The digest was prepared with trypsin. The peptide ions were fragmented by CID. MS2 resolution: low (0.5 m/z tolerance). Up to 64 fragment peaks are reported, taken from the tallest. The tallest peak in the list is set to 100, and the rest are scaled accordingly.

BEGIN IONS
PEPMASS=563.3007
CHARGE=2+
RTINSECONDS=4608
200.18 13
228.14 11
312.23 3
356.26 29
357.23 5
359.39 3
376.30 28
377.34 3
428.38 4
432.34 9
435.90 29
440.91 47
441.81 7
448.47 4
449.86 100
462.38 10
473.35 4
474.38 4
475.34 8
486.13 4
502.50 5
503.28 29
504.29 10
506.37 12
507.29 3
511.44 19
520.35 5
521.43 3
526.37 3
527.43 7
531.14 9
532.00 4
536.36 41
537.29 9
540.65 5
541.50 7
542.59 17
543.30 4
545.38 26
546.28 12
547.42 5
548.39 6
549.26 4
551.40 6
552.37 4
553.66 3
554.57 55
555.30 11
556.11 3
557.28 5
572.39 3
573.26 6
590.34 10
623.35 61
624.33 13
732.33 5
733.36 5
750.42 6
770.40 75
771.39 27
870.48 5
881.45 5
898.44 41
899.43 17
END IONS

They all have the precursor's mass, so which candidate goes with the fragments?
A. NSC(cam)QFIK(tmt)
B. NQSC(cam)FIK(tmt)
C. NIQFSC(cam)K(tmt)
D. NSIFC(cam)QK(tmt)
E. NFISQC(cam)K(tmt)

The answer is NIQFSC(cam)K(tmt), option C. Match counts for b and y ions: 4 for A, 4 for B, 12 for C, 5 for D and 7 for E.

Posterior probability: 0.99
Fragment ions:
* 449.86 = y5^2
* 770.40 = y4
* 623.35 = y3
* 554.57 = prec-H2O^2
* 440.91 = y5-H2O^2
* 536.36 = y2
* 898.44 = y5
* 356.26 = b3
* 503.28 = b4
* 376.30 = y1
* 771.39 = y4+i
* 899.43 = y5+i
* 200.18 = a2
* 624.33 = y3+i
* 506.37 = y6^2
* 228.14 = b2
* 590.34 = b5
* 504.29 = b4+i
* 537.29 = y2+i
* 573.26 = b5-NH3
* 750.42 = b6
* 732.33 = b6-H2O
* 357.23 = b3+i
* 881.45 = y5-NH3
* 377.34 = y1+i
* 572.39 = b5-H2O